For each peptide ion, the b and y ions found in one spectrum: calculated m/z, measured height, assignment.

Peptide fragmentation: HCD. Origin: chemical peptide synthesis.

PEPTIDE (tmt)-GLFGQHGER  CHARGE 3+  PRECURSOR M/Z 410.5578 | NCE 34
175.119/320 = y1
249.625/559 = y4^2
287.192/230 = b1
304.162/60 = y2
342.165/30 = y6^2
361.183/929 = y3
400.276/999 = b2
415.699/40 = y7^2
435.245/20 = b6^2
463.756/10 = b7^2
498.242/579 = y4
528.277/20 = b8^2
547.344/370 = b3
604.366/410 = b4
626.300/40 = y5
683.322/130 = y6
732.424/240 = b5
830.390/40 = y7

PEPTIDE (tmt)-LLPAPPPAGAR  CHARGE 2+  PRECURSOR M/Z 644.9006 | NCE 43
175.119/180 = y1
236.137/10 = y5^2
246.156/20 = y2
284.664/60 = y6^2
303.178/30 = y3
333.190/40 = y7^2
343.254/999 = b1
374.215/20 = y4
456.338/410 = b2
471.267/80 = y5
553.391/50 = b3
568.320/130 = y6
624.428/290 = b4
665.373/280 = y7
736.410/50 = y8
833.463/430 = y9
946.547/90 = y10

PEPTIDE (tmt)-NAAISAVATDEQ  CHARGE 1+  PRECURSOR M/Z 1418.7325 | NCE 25
344.213/80 = b1
415.250/110 = b2
486.287/230 = b3
563.231/30 = y5
599.371/509 = b4
686.403/250 = b5
757.441/380 = b6
820.368/30 = y8
856.509/999 = b7
927.546/599 = b8
1028.594/280 = b9
1143.621/460 = b10
1272.663/400 = b11

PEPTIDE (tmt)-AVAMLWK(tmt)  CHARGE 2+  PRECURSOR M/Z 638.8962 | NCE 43
301.207/979 = b1
376.276/599 = y1
400.276/689 = b2
471.313/999 = b3
562.355/609 = y2
602.353/949 = b4
675.439/280 = y3
715.437/460 = b5
806.480/170 = y4
877.517/200 = y5
901.517/50 = b6
976.585/110 = y6

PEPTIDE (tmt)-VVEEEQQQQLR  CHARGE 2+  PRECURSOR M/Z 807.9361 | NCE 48
175.119/869 = y1
288.203/150 = y2
329.239/999 = b1
416.262/60 = y3
428.307/390 = b2
544.320/40 = y4
557.350/340 = b3
672.379/30 = y5
686.392/280 = b4
800.437/50 = y6
815.435/170 = b5
929.480/30 = y7
943.493/50 = b6
1058.522/30 = y8
1071.552/10 = b7

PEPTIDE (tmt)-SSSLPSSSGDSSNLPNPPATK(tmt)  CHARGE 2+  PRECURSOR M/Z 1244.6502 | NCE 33
317.202/40 = b1
376.276/150 = y1
404.234/50 = b2
477.323/100 = y2
491.266/130 = b3
548.361/30 = y3
604.350/380 = b4
645.413/100 = y4
742.466/999 = y5
788.435/40 = b6
856.509/50 = y6
875.467/40 = b7
942.979/40 = y17^2
953.562/519 = y7
962.499/40 = b8
1019.521/10 = b9
1066.646/50 = y8
1134.548/140 = b10
1221.580/30 = b11
1267.721/10 = y10
1308.612/20 = b12
1354.753/60 = y11
1422.655/70 = b13
1535.739/130 = b14
1746.834/80 = b16
1884.950/20 = y17

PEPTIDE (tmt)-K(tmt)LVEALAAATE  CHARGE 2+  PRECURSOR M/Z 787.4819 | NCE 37
148.060/90 = y1
249.108/190 = y2
320.145/10 = y3
500.334/999 = b5^2
556.876/929 = b6^2
587.428/60 = b1
592.394/989 = b7^2
627.913/380 = b8^2
663.431/60 = b9^2
700.512/30 = b2
799.581/30 = b3
928.623/60 = b4
999.660/80 = b5
1112.744/50 = b6
1183.781/50 = b7
1254.819/20 = b8

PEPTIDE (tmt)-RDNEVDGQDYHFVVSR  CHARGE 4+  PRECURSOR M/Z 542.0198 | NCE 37
175.119/130 = y1
251.153/30 = b2^2
262.151/40 = y2
308.174/20 = b3^2
361.219/90 = y3
372.711/160 = y6^2
422.230/30 = b5^2
454.243/60 = y7^2
460.288/260 = y4
479.743/360 = b6^2
501.298/20 = b2
508.254/60 = b7^2
520.241/40 = b11^3
569.264/20 = b12^3
572.283/120 = b8^2
604.296/20 = y10^2
607.356/579 = y5
615.341/10 = b3
629.797/999 = b9^2
661.810/20 = y11^2
711.328/190 = b10^2
744.415/110 = y6
843.452/20 = b5
907.478/10 = y7
958.479/20 = b6
1015.501/10 = b7
1022.505/10 = y8
1258.586/40 = b9

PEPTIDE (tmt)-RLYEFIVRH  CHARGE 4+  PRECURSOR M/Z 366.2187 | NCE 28
156.077/190 = y1
193.639/20 = b1^2
206.127/30 = y3^2
250.181/10 = b2^2
262.669/10 = y4^2
312.178/150 = y2
331.713/140 = b3^2
396.234/999 = b4^2
411.246/569 = y3
436.266/120 = b8^3
469.768/569 = b5^2
524.330/110 = y4
526.311/120 = b6^2
575.845/40 = b7^2
671.399/20 = y5
791.461/70 = b4
938.530/40 = b5

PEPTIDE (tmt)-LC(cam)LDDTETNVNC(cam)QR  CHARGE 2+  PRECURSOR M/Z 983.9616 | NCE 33
175.119/360 = y1
303.178/100 = y2
343.254/849 = b1
463.208/140 = y3
503.285/549 = b2
577.251/180 = y4
616.369/240 = b3
676.320/110 = y5
731.396/799 = b4
790.362/150 = y6
846.423/999 = b5
891.410/360 = y7
947.471/180 = b6
1020.453/140 = y8
1076.513/290 = b7
1121.500/769 = y9
1177.561/100 = b8
1236.527/460 = y10
1291.604/190 = b9
1351.554/170 = y11
1390.672/110 = b10
1464.638/120 = y12
1504.715/50 = b11
1624.669/190 = y13
1792.804/40 = b13

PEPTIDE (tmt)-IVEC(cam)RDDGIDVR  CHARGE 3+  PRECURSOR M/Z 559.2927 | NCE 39
175.119/190 = y1
274.187/999 = y2
343.254/80 = b1
389.214/10 = y3
442.323/80 = b2
444.252/20 = b5^2
501.766/30 = b6^2
553.256/30 = y9^2
559.279/150 = b7^2
571.365/100 = b3
587.790/40 = b8^2
644.332/30 = b9^2
674.347/20 = y6
701.845/220 = b10^2
731.396/10 = b4
789.374/20 = y7

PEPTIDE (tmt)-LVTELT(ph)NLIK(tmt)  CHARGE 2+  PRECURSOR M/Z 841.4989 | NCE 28
343.254/450 = b1
376.276/999 = y1
442.323/460 = b2
489.360/390 = y2
543.370/180 = b3
602.444/130 = y3
672.413/240 = b4
716.487/729 = y4
785.497/290 = b5
897.501/40 = y5
1010.585/70 = y6
1080.554/40 = b7
1193.638/170 = b8
1240.675/150 = y8
1306.722/190 = b9
1339.744/100 = y9

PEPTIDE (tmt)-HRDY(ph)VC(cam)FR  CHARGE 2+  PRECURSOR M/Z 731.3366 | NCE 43
175.119/999 = y1
322.187/240 = y2
367.229/240 = b1
441.197/150 = b4^2
482.218/170 = y3
490.731/90 = b5^2
523.330/190 = b2
548.226/80 = y7^2
570.747/130 = b6^2
581.286/70 = y4
638.357/240 = b3
644.281/60 = b7^2
824.316/250 = y5
939.343/120 = y6